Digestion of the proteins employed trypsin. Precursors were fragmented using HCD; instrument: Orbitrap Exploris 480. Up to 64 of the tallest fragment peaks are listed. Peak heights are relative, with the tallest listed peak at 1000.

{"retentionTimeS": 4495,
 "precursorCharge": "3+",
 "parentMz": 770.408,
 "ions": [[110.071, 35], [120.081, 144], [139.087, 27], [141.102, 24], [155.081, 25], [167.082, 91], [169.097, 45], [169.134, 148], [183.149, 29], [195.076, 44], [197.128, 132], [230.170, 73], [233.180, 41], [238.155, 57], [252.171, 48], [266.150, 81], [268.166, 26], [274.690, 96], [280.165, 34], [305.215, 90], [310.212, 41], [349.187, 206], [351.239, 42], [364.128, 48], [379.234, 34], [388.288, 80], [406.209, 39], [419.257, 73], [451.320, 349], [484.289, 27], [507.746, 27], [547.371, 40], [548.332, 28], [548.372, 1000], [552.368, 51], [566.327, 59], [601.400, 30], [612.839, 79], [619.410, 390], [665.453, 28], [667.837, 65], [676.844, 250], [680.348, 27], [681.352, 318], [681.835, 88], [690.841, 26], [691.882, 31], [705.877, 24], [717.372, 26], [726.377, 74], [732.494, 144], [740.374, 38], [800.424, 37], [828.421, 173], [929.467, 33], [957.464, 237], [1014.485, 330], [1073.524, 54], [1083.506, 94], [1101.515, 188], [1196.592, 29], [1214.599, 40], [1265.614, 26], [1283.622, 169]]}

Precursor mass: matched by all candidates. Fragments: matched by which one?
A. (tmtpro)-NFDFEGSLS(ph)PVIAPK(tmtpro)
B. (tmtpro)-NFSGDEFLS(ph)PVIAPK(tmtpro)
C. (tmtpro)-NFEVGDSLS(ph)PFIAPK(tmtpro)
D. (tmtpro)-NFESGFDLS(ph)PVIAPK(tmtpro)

Pick A, (tmtpro)-NFDFEGSLS(ph)PVIAPK(tmtpro). Totals of matched b and y ions: 14 for A, 11 for B, 8 for C and 10 for D.

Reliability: 99%
Annotation: 548.372: y(2), 619.410: y(3), 451.320: y(1), 1014.485: b(6), 681.352: b(3), 957.464: b(5), 1101.515: b(7), 828.421: b(4), 1283.622: b(9)-H3PO4, 169.134: internal PV-CO, 732.494: y(4), 120.081: Imm-F, 197.128: internal PV, 274.690: y(2)(2+), 1083.506: b(7)-H2O, 305.215: whole tag, 419.257: b(1), 566.327: b(2), 1073.524: a(7), 364.128: internal S(ph)PV, 169.097: internal AP, 310.212: y(3)(2+), 1214.599: b(8), 800.424: a(4), 929.467: a(5), 601.400: y(3)-H2O, 1196.592: b(8)-H2O, 141.102: internal AP-CO